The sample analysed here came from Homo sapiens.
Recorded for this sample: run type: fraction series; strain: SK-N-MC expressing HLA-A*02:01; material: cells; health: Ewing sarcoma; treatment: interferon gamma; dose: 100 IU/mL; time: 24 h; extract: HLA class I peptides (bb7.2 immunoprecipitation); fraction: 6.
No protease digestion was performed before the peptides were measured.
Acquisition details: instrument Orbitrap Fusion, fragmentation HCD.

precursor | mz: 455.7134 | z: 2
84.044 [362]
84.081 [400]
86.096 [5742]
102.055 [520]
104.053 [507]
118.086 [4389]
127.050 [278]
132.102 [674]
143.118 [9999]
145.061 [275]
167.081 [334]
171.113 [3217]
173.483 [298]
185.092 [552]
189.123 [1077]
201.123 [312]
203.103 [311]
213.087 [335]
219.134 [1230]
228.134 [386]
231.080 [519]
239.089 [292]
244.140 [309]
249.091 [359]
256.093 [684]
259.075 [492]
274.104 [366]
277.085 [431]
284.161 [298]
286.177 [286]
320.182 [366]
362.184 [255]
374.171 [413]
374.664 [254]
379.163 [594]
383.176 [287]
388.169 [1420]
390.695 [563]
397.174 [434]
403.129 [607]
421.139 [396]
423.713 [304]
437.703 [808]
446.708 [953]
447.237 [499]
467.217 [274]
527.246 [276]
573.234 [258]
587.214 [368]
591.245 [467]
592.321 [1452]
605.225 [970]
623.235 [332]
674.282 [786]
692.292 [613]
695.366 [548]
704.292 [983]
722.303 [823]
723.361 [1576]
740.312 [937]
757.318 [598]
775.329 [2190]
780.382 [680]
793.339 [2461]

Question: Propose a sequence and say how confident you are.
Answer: GLGSEM[+15.9949]TTV, 99%

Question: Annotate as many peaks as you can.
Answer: 84.044 immonium E-18, 86.096 immonium L/I, 102.055 immonium E, 104.053 immonium M, 118.086 y(1), 127.050 int. GS-18, 143.118 a(2), 145.061 int. GS, 171.113 b(2), 185.092 int. TT-18, 201.123 y(2)-18, 203.103 int. TT, 219.134 y(2), 228.134 b(3), 231.080 int. M[+15.9949]T-18, 249.091 int. M[+15.9949]T, 256.093 int. GSE-18, 259.075 int. EM[+15.9949]-18, 274.104 int. GSE, 277.085 int. EM[+15.9949], 320.182 y(3), 421.139 int. GSEM[+15.9949], 423.713 prec-64(2+), 446.708 prec-18(2+), 467.217 y(4), 527.246 b(6)-64, 573.234 b(6)-18, 591.245 b(6), 674.282 b(7)-18, 692.292 b(7), 722.303 y(7)-18, 740.312 y(7), 775.329 b(8)-18, 793.339 b(8)

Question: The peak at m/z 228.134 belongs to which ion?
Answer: The ion at m/z 228.134 is b(3), corresponding to the first 3 residues (GLG), charge 1+.

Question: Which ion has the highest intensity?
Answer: m/z 143.118 is assigned as a(2), that is, the first 2 residues (GL), charge 1+, minus CO.

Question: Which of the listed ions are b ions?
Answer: b2, b3, b6, b7 and b8.